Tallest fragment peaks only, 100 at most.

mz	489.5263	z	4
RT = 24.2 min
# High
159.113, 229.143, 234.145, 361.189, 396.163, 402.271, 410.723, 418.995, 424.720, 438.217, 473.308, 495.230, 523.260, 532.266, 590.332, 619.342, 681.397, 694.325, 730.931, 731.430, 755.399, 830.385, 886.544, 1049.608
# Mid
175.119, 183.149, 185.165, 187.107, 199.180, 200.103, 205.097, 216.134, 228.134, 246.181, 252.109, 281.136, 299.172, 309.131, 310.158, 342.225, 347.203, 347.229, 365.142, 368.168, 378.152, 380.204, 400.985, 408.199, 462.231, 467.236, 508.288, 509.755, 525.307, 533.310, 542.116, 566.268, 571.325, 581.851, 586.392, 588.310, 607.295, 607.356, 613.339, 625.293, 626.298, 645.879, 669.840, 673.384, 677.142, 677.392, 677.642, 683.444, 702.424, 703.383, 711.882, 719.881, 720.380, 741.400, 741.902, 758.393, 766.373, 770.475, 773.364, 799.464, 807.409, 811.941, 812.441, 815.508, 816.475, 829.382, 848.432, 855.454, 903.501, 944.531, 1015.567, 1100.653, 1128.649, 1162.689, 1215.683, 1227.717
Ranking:
1) VSGGGHVAQIYAIRQAISK [99%]
Modifications: none
Elemental formula: C86H143N27O25
Precursor mass error: +0.6 ppm
Backbone bonds with an ion: 14 of 18
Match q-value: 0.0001
Protein: Small ribosomal subunit protein uS9 (RpS16, Q9W237)
Species: Drosophila melanogaster
Interpreted peaks: 234.145 = y2, 347.229 = y3, 702.424 = y6, 815.508 = y7, 886.544 = y8, 1049.608 = y9, 525.307 = y9^2+, 1162.689 = y10, 581.851 = y10^2+, 645.879 = y11^2+, 681.397 = y12^2+, 730.931 = y13^2+, 799.464 = y14^2+, 533.310 = y14^3+, 571.325 = y16^3+, 590.332 = y17^3+, 619.342 = y18^3+, 187.107 = b2, 495.230 = b6, 159.113 = a2, 216.134 = a3, 467.236 = a6, 252.109 = internal GGH, 299.172 = internal VAQ, 309.131 = internal GGGH, 731.430 = y13^2+ iso1

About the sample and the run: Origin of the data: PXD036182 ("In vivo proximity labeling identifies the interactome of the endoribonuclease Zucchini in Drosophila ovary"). Sample from Drosophila melanogaster. Conditions of this sample: material: ovary; genotype: transgenic Zucchini-TurboID; treatment: bait: Zucchini-TurboID; extract: streptavidin-enriched biotinylated peptides. Proteins were subjected to digestion with trypsin. Instrument: Orbitrap Eclipse; fragmentation: HCD.